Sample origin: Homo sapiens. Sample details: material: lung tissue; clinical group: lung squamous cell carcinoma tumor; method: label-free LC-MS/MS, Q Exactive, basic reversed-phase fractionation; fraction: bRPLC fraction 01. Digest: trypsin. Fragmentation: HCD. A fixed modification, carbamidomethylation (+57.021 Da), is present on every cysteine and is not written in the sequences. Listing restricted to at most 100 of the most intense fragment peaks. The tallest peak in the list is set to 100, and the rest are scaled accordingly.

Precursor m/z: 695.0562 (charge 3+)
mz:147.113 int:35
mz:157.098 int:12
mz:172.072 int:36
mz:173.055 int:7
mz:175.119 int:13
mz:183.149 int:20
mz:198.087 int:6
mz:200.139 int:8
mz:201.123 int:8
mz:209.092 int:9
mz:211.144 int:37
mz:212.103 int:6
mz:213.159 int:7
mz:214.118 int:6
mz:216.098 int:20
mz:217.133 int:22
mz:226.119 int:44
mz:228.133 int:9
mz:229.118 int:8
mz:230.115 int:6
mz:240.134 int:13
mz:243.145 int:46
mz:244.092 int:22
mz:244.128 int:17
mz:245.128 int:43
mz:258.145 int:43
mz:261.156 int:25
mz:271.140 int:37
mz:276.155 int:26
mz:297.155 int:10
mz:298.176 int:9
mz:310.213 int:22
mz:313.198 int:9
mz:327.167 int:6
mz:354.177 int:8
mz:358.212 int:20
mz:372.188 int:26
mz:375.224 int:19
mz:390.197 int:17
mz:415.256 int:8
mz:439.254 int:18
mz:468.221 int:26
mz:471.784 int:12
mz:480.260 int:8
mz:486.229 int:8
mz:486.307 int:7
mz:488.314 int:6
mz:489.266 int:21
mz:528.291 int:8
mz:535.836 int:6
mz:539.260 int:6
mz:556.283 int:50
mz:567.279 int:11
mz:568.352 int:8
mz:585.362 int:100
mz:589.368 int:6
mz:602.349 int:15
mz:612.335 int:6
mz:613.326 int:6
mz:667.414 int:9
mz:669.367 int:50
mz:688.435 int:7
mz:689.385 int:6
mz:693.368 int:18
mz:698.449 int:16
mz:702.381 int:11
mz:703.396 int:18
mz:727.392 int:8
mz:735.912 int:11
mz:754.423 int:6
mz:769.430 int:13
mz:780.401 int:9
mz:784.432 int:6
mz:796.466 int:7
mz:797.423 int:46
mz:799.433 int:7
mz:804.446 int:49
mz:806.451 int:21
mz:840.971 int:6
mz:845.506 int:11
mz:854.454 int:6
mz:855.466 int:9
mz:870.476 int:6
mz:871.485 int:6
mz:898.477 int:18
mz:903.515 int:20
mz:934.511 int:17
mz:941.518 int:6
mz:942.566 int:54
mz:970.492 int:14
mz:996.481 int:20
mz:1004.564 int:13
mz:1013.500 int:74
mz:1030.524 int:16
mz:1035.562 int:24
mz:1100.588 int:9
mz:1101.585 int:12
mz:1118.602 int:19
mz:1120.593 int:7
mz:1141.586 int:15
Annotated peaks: 147.11 (y1 +K), 276.16 (y2 +E), 375.22 (y3 +V), 488.31 (y4 +L), 585.36 (y5 +P), 698.45 (y6 +I), 845.51 (y7 +F), 942.57 (y8 +P), 471.78 (y8^2), 535.84 (y9^2 +K), 157.10 (b1 +(carb)-L), 313.20 (b2 +R), 556.28 (b4 +NE), 669.37 (b5 +L), 797.42 (b6 +Q), 898.48 (b7 +T), 1013.50 (b8 +D), 1141.59 (b9 +K), 693.37 (b11^2 +PF), 258.15 (y2-H2O), 539.26 (b4-NH3), 780.40 (b6-NH3), 996.48 (b8-NH3), 528.29 (a4), 769.43 (a6), 870.48 (a7), 689.39 (precursor-NH3^3), 310.21 (PLV internal), 358.21 (PFI internal), 439.25 (PLVE internal), 486.31 (KPFI internal), 568.35 (PFIPL internal), 667.41 (PFIPLV internal), 871.49 (a7 isotope)
Match: (carb)-LRNELQTDKPFIPLVEK
Confidence: 99%
Molecular formula: C94H155N25O28
Calculated mass: 2082.1473 Da
Precursor mass error: -0.3 ppm
Matched intensity: 44%
Cleavages seen: 15 of 16
Source protein: Damage-control phosphatase ARMT1 (ARMT1, Q9H993)
Location: 65-81
Measured neutral mass: 2082.147 Da
Stretches of unproven order: N3-E4